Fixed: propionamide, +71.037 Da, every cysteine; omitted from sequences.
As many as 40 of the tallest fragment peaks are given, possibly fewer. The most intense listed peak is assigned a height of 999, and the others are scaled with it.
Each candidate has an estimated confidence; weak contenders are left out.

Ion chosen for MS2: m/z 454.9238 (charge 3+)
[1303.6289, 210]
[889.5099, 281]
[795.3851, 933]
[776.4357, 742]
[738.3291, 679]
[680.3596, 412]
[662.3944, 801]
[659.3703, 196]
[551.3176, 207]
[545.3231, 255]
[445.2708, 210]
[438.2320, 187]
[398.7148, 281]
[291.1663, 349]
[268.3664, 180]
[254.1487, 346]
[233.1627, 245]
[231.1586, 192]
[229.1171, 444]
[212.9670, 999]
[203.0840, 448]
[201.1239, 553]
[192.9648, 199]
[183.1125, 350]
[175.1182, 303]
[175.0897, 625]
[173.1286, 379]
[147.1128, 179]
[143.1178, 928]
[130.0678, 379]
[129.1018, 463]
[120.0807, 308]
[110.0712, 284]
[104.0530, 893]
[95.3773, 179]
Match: MAASLLNPYVKR
Match probability: 99%
Elemental formula: C61H103N17O16S
Precursor error: +0.5 ppm
Intensity explained: 31%
Bonds covered: 6 of 11
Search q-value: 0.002
Order taken from the database: M1-A2, S4-L5, P8-K11
Peak labels: Imm-M (104.0530), a2 (175.0897), y1 (175.1182), b2 (203.0840), y7^2 (445.2708), y9^2 (545.3231), y5 (662.3944), y6 (776.4357), y7 (889.5099)
Another precursor seems to contribute: IDELFSGK, charge 2, m/z 454.74; its peaks: y1 (147.1128), b2 (229.1171), y3 (291.1663), y4 (438.2320), y5 (551.3176), y6 (680.3596), y7 (795.3851)

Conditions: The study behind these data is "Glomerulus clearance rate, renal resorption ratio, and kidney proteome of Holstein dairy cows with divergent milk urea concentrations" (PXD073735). Species of origin: Bos taurus. Experimental condition: strain: German Holstein; material: kidney cortex and medulla; medium: total mixed ration, 15% crude protein. Proteins were cut into peptides with trypsin. The instrument in this experiment was Q Exactive HF.